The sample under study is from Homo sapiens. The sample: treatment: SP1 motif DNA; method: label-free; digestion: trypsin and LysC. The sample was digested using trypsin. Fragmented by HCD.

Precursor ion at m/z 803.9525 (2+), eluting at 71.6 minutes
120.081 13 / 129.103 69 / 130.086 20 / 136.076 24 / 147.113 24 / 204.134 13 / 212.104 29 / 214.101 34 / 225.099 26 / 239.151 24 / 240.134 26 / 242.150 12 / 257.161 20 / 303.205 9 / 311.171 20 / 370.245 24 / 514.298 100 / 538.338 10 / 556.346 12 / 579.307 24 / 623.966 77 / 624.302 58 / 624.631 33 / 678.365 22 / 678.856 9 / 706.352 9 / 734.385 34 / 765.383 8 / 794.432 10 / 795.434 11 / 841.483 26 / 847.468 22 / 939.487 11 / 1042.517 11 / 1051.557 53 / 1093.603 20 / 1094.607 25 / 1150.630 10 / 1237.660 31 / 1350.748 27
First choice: KQISVGFIGYPNVGK
Probability: 0.99
Modified residues: none
Monoisotopic mass: 1605.8879 Da
Intensity explained: 65%
Backbone bonds with an ion: 10 of 14
Precursor neutral mass: 1605.890 Da
Fragment assignments: 120.081 Imm-F, 129.103 y1-H2O, 130.086 y1-NH3, 136.076 Imm-Y, 147.113 y1, 204.134 y2, 212.104 int(PN), 239.151 b2-H2O, 240.134 b2-NH3, 242.150 int(QI), 257.161 b2, 303.205 y3, 311.171 int(PNV), 370.245 b3, 514.298 y5, 538.338 b5-H2O, 556.346 b5, 734.385 y7, 795.434 p-NH3^2, 847.468 y8, 1051.557 y10, 1093.603 b10, 1094.607 b10 13C, 1150.630 y11, 1237.660 y12, 1350.748 y13